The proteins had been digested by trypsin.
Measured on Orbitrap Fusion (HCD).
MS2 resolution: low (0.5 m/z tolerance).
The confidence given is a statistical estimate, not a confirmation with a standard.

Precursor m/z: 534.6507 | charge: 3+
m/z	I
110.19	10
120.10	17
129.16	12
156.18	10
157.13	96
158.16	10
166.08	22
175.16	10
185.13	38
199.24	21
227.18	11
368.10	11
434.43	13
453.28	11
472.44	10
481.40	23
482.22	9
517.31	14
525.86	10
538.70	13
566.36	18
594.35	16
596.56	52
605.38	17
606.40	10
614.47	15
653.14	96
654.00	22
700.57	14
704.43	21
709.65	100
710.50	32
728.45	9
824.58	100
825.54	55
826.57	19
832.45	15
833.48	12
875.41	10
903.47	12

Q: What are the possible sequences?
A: AIIIDDHPLAIAAIR (prob. 99%)

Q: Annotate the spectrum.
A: y1 = 175.16; y6 = 614.47; y8 = 824.58; y9²⁺ = 481.40; y10²⁺ = 538.70; y11²⁺ = 596.56; y12²⁺ = 653.14; y13²⁺ = 709.65; b2 = 185.13; b8 = 875.41; y13-H2O²⁺ = 700.57; a2 or y1-H2O = 157.13; immonium H = 110.19; y8 M+1 = 825.54